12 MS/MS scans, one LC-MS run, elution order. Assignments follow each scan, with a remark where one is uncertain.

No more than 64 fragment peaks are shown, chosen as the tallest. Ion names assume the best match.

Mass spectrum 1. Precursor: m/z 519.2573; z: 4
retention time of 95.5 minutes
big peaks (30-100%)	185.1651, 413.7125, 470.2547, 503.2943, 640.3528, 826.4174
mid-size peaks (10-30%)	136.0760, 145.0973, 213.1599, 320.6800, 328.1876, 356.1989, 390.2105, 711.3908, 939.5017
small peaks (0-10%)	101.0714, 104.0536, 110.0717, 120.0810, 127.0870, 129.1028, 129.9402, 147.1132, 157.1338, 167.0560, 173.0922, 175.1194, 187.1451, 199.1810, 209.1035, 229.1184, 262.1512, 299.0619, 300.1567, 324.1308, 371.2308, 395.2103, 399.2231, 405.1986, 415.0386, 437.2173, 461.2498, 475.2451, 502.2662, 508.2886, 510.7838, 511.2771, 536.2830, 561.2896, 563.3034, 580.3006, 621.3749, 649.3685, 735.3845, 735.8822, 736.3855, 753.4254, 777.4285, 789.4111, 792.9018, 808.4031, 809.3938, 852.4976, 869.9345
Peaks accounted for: [(147.1132, "y1"), (640.3528, "y5"), (320.6800, "y5²⁺"), (753.4254, "y6"), (852.4976, "y7"), (735.8822, "y12²⁺"), (792.9018, "y13²⁺"), (561.2896, "y14³⁺"), (869.9345, "y15²⁺"), (580.3006, "y15³⁺"), (173.0922, "b2"), (129.1028, "y1-H2O"), (371.2308, "y3-H2O"), (508.2886, "y4-H2O"), (145.0973, "a2"), (104.0536, "imm(M)"), (110.0717, "imm(H)"), (136.0760, "imm(Y)"), (736.3855, "y12²⁺ M+1")]
Match: TAYGPNGMNK[Carbamidomethyl]MVINHLEK (35%)

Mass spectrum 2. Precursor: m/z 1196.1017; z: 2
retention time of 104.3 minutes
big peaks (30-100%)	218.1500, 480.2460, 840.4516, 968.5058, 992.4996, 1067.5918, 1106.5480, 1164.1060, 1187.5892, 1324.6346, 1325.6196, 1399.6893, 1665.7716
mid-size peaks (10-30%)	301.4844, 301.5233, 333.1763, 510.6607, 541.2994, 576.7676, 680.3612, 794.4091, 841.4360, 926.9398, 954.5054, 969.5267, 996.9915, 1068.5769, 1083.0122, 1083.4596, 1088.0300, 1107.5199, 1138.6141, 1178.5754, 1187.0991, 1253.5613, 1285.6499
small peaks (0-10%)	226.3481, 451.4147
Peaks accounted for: [(218.1500, "y2"), (333.1763, "y3"), (480.2460, "y4"), (680.3612, "y6"), (794.4091, "y7"), (992.4996, "y9"), (1106.5480, "y10"), (1253.5613, "y11"), (1324.6346, "y12"), (1665.7716, "y15"), (996.9915, "y18²⁺"), (1083.0122, "y20²⁺"), (541.2994, "b6"), (840.4516, "b8"), (968.5058, "b9"), (1067.5918, "b10"), (1138.6141, "b11"), (1285.6499, "b12"), (1399.6893, "b13"), (1164.1060, "p-CH4SO²⁺"), (1187.0991, "p-H2O²⁺"), (1187.5892, "p-NH3²⁺")]
Match: LIGDAAK[Carbamidomethyl]NQVAM[Oxidation]NPTNTVFDAK (75%)

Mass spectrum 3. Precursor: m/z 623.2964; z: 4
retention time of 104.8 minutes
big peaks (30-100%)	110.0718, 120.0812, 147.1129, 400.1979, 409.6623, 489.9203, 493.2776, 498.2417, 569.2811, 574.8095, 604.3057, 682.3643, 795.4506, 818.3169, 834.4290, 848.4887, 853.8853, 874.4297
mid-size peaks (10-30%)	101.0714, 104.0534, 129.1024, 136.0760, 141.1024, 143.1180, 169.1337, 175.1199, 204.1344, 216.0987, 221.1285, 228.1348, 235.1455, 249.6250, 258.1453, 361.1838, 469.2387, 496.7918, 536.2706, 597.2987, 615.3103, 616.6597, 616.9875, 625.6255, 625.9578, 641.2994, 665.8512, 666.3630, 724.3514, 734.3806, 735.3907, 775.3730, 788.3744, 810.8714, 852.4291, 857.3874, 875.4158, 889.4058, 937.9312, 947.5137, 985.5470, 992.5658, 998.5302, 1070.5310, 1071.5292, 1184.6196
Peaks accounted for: [(147.1129, "y1"), (204.1344, "y2"), (852.4291, "y8"), (724.3514, "y13²⁺"), (853.8853, "y16²⁺"), (889.4058, "y17²⁺"), (937.9312, "y18²⁺"), (625.6255, "y18³⁺"), (216.0987, "b2"), (615.3103, "b6"), (129.1024, "y1-H2O"), (834.4290, "y8-H2O"), (469.2387, "b5-H2O"), (597.2987, "b6-H2O"), (101.0714, "a1"), (104.0534, "imm(M)"), (110.0718, "imm(H)"), (120.0812, "imm(F)"), (625.9578, "y18³⁺ M+1")]
Match: QSAISQPASGN[Deamidated]SFSHHSMVSMLGK as its M+1 isotope (70%)

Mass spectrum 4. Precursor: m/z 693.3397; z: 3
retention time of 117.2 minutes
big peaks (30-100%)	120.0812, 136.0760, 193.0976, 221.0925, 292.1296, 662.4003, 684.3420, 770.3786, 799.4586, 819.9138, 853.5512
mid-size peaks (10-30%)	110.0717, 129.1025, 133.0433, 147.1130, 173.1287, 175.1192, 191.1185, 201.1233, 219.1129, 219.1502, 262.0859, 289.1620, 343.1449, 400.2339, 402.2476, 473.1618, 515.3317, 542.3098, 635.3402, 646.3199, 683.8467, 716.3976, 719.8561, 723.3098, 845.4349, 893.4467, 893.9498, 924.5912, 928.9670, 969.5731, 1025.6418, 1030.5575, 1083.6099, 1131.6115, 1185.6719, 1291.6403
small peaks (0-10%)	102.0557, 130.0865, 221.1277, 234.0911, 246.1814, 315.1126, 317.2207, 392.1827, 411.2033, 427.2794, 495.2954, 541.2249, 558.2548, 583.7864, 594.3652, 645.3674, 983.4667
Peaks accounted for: [(147.1130, "y1"), (246.1814, "y2"), (317.2207, "y3"), (645.3674, "y6"), (716.3976, "y7"), (845.4349, "y8"), (893.9498, "y15²⁺"), (221.0925, "b2"), (292.1296, "b3"), (129.1025, "y1-H2O"), (130.0865, "y1-NH3"), (193.0976, "a2"), (102.0557, "imm(E)"), (120.0812, "imm(F)"), (133.0433, "imm(C(cam))"), (136.0760, "imm(Y)")]
Match: GYAFVTFC[Carbamidomethyl]TK[Carboxymethyl]EAAQEAVK (35%)

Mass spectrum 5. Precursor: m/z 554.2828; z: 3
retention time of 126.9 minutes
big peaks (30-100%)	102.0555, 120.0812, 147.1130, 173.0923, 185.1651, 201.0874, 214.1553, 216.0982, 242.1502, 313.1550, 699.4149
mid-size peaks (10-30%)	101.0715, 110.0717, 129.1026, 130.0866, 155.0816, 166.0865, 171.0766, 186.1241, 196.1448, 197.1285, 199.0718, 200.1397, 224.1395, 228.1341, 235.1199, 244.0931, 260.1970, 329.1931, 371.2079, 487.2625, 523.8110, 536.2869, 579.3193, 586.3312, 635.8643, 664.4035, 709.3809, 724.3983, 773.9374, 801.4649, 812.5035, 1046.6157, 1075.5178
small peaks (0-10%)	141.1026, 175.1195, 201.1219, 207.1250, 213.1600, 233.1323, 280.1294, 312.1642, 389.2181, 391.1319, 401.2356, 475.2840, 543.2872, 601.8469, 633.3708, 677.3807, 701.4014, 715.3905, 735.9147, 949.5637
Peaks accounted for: [(147.1130, "y1"), (260.1970, "y2"), (664.4035, "y6"), (801.4649, "y7"), (401.2356, "y7²⁺"), (579.3193, "y10²⁺"), (635.8643, "y11²⁺"), (709.3809, "y12²⁺"), (244.0931, "b2"), (391.1319, "b3"), (129.1026, "y1-H2O"), (130.0866, "y1-NH3"), (677.3807, "y12-CH4SO²⁺"), (216.0982, "a2"), (101.0715, "imm(Q)"), (110.0717, "imm(H)"), (120.0812, "imm(F)")]
Match: GE[Carbamidomethyl]M[Oxidation]LDLQHGSLFLK (40%); [Carbamidomethyl]-GEM[Oxidation]LDLQHGSLFLK (35%)
The doubt is over which residue is modified.

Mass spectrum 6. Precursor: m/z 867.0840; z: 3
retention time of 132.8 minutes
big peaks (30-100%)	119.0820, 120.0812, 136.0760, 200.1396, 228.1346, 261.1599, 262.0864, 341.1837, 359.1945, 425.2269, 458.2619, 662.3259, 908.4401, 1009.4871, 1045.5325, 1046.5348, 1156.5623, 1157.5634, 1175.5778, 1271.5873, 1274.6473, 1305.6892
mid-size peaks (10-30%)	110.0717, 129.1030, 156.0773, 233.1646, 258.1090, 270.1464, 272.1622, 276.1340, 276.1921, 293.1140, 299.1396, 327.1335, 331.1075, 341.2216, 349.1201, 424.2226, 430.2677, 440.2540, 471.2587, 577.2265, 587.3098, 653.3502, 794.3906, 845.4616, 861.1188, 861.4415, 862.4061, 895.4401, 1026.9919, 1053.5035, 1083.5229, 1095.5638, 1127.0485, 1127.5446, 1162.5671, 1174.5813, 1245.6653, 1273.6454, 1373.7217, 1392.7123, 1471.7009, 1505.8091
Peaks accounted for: [(662.3259, "y5"), (1026.9919, "y16²⁺"), (1083.5229, "y17²⁺"), (1127.0485, "y18²⁺"), (1162.5671, "y19²⁺"), (1271.5873, "y21²⁺"), (276.1340, "b3"), (862.4061, "b15²⁺"), (1009.4871, "b18-NH3²⁺"), (110.0717, "imm(H)"), (120.0812, "imm(F)"), (1127.5446, "y18²⁺ M+1")]
Match: GAFASLSELHC[Carbamidomethyl]DK[Carbamidomethyl]LHVDPENFR (20%); GAFASLSELH[Carbamidomethyl]C[Carbamidomethyl]DKLHVDPENFR (10%); GAFASLSELHC[Carbamidomethyl]DKLH[Carbamidomethyl]VDPENFR (10%)
The doubt is over which residue is modified.

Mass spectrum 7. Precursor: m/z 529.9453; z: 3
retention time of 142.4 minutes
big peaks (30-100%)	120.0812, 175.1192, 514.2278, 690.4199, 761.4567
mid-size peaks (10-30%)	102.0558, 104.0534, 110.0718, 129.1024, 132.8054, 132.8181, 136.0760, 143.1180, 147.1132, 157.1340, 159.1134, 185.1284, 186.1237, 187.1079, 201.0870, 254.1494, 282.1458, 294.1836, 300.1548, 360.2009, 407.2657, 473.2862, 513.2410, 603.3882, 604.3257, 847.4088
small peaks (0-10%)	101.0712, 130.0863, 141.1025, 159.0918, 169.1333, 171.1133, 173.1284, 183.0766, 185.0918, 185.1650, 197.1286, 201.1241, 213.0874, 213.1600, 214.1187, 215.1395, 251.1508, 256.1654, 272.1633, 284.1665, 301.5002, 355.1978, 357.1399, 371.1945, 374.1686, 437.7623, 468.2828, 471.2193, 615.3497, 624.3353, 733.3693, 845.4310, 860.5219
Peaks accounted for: [(175.1192, "y1"), (360.2009, "y3"), (473.2862, "y4"), (604.3257, "y5"), (733.3693, "y6"), (847.4088, "y7"), (185.1284, "b2"), (256.1654, "b3"), (624.3353, "b7-H2O"), (157.1340, "a2"), (254.1494, "int ATV-H2O"), (272.1633, "int ATV"), (104.0534, "imm(M)")]
Match: LAAVDATVNQ[Deamidated]MLANR (90%); LAAVDATVN[Deamidated]QMLANR (10%)
The doubt is over which residue is modified.

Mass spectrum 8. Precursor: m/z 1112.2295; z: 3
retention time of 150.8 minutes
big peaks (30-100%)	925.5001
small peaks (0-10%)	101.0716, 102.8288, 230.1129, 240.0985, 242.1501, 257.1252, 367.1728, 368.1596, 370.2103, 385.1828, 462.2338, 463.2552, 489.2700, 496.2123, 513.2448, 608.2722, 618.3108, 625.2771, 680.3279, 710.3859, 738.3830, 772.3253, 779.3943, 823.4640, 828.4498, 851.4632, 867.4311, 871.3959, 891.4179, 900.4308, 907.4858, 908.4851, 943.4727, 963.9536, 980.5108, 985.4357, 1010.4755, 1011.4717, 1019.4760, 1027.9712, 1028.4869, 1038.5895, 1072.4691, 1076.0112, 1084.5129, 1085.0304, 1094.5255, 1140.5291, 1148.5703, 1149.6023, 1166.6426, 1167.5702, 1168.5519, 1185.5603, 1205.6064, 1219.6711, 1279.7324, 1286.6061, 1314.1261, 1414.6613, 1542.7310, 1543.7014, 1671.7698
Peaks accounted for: [(489.2700, "y4"), (618.3108, "y5"), (828.4498, "y7"), (925.5001, "y8"), (463.2552, "y8²⁺"), (1038.5895, "y9"), (1166.6426, "y10"), (1279.7324, "y11"), (230.1129, "b2"), (367.1728, "b3"), (496.2123, "b4"), (772.3253, "b6"), (871.3959, "b7"), (985.4357, "b8"), (1072.4691, "b9"), (1185.5603, "b10"), (1286.6061, "b11"), (1414.6613, "b12"), (1542.7310, "b13"), (963.9536, "b16²⁺"), (1027.9712, "b17²⁺"), (1084.5129, "b18²⁺"), (1148.5703, "b19²⁺"), (907.4858, "y8-H2O"), (908.4851, "y8-NH3"), (1149.6023, "y10-NH3"), (823.4640, "y14-H2O²⁺"), (240.0985, "b4-NH3²⁺"), (891.4179, "b15-NH3²⁺"), (1019.4760, "b17-NH3²⁺"), (1076.0112, "b18-NH3²⁺"), (242.1501, "int QI"), (257.1252, "int QQ"), (370.2103, "int QQI"), (385.1828, "int QQQ"), (513.2448, "int QQQQ"), (680.3279, "int PPLENE"), (101.0716, "imm(Q)")]
Match: TQHEEFVNSLTQQQQQQIQIPPLENEVK as its M+1 isotope (95%)

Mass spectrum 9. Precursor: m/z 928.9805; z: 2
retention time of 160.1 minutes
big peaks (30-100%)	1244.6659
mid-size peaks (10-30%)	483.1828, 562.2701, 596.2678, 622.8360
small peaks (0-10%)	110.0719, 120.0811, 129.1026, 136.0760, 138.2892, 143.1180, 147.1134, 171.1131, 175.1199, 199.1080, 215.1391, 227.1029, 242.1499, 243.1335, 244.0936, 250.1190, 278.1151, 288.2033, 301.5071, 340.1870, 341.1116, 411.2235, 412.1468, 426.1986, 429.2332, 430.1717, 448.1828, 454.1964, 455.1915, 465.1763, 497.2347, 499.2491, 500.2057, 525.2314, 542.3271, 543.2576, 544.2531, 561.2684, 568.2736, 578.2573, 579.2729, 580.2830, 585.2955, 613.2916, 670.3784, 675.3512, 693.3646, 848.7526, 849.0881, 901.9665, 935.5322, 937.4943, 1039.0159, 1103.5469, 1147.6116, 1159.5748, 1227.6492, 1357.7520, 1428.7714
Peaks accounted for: [(175.1199, "y1"), (935.5322, "y8"), (1147.6116, "y10"), (1244.6659, "y11"), (622.8360, "y11²⁺"), (1357.7520, "y12"), (1428.7714, "y13"), (500.2057, "b6"), (613.2916, "b7"), (1227.6492, "y11-NH3"), (670.3784, "y12-H2O²⁺"), (412.1468, "b5-NH3"), (483.1828, "b6-NH3"), (596.2678, "b7-NH3"), (585.2955, "a7"), (242.1499, "int GAL"), (244.0936, "int N[Deamidated]GA"), (136.0760, "imm(Y)")]
Match: AANN[Deamidated]GALPPDLSYIVNAR (45%); AAN[Deamidated]NGALPPDLSYIVNAR (35%)
The doubt is over which residue is modified.

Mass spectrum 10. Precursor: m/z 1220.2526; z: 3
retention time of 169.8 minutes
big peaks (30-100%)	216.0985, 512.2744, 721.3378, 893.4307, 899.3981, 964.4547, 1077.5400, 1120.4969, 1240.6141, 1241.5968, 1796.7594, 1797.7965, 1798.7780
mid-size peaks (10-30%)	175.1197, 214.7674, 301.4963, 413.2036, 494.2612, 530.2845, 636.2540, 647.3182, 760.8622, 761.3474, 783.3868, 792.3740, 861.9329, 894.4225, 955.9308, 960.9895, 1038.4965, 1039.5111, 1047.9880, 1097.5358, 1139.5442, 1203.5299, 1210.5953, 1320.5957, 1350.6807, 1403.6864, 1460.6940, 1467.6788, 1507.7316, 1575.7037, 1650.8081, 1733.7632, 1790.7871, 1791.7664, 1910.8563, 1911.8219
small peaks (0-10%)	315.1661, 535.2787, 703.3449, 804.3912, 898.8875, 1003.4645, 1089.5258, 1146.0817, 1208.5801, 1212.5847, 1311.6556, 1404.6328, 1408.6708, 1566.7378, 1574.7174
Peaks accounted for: [(535.2787, "y5"), (721.3378, "y7"), (792.3740, "y8"), (893.4307, "y9"), (964.4547, "y10"), (1077.5400, "y11"), (1240.6141, "y12"), (1403.6864, "y13"), (1460.6940, "y14"), (1574.7174, "y15"), (1790.7871, "y17"), (216.0985, "b2"), (315.1661, "b3"), (647.3182, "b6"), (1139.5442, "b11"), (1650.8081, "b16"), (783.3868, "b8-H2O"), (760.8622, "b15-NH3²⁺")]
Match: TNVANFPGH[Carbamidomethyl]SGPITSIAFSENGYYLATAADDSSVK (35%)

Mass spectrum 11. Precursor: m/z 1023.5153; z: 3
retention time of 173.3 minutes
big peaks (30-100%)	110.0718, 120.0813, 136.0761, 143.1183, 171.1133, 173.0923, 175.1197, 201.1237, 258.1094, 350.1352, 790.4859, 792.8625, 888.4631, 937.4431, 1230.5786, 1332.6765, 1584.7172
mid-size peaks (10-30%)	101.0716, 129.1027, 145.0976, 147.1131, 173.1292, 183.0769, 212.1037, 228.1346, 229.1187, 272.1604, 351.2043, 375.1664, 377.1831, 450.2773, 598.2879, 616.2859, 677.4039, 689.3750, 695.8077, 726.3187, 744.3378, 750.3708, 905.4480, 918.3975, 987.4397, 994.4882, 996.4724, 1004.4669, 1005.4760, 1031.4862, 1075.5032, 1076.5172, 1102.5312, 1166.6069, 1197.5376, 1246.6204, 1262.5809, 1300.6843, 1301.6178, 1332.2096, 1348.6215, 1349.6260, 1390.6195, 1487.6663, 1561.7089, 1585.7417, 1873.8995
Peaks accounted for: [(147.1131, "y1"), (918.3975, "y8"), (1031.4862, "y9"), (1102.5312, "y10"), (1230.5786, "y12"), (1301.6178, "y13"), (750.3708, "y15²⁺"), (1873.8995, "y19"), (937.4431, "y19²⁺"), (258.1094, "b3"), (129.1027, "y1-H2O"), (905.4480, "y19-CH4SO²⁺"), (183.0769, "b2-H2O"), (173.0923, "a2"), (272.1604, "int AIS"), (351.2043, "int PPGV"), (375.1664, "int PGYG"), (110.0718, "imm(H)"), (120.0813, "imm(F)"), (136.0761, "imm(Y)")]
Match: EAGFPPGVVNIIPGYGPTAGAAISAHM[Oxidation]DVDK as its M+1 isotope (80%); EAGFPPGVVN[Deamidated]IIPGYGPTAGAAISAHM[Oxidation]DVDK (10%)
Either deamidation, or the instrument picked a heavier isotope.

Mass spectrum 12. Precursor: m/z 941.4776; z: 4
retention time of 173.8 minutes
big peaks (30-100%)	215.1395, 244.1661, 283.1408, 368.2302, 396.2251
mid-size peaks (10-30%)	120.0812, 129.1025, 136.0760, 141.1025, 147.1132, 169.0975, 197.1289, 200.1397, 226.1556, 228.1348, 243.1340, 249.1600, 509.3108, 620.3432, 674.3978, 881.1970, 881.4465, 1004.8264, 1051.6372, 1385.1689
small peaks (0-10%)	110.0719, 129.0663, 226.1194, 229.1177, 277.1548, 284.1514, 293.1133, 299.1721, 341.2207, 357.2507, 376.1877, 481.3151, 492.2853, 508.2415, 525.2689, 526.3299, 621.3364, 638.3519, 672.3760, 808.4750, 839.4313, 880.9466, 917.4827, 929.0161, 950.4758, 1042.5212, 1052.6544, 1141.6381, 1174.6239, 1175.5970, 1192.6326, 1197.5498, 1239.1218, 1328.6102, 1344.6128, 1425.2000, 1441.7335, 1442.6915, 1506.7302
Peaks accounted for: [(147.1132, "y1"), (244.1661, "y2"), (357.2507, "y3"), (1051.6372, "y9"), (674.3978, "y12²⁺"), (929.0161, "y16²⁺"), (1174.6239, "y20²⁺"), (1425.2000, "y24²⁺"), (950.4758, "y24³⁺"), (1506.7302, "y25²⁺"), (1004.8264, "y25³⁺"), (1042.5212, "y26³⁺"), (880.9466, "y30⁴⁺"), (243.1340, "b2"), (525.2689, "b5"), (638.3519, "b6"), (129.1025, "y1-H2O"), (226.1556, "y2-H2O"), (508.2415, "b5-NH3"), (620.3432, "b6-H2O"), (621.3364, "b6-NH3"), (215.1395, "a2"), (283.1408, "int PAN"), (299.1721, "int ANI"), (341.2207, "int NII"), (396.2251, "int IPAN"), (509.3108, "int PANII"), (672.3760, "int PANIIY"), (110.0719, "imm(H)"), (120.0812, "imm(F)"), (136.0760, "imm(Y)"), (881.1970, "y30⁴⁺ M+1"), (881.4465, "y30⁴⁺ M+2")]
Match: EIPANIIYEDEQC[Carbamidomethyl]LAFH[Carbamidomethyl]DISPQAPTHFLVIPK (35%)

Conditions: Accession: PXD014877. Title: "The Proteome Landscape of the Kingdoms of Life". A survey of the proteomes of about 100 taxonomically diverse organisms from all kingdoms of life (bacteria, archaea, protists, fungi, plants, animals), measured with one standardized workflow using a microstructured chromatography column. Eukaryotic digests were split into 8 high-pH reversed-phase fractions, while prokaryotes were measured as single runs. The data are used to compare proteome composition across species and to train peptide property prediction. Recorded for this sample: organism: Gallus gallus; fraction: high-pH fraction 7. Digested with trypsin. Fragmentation: HCD; instrument: Q Exactive.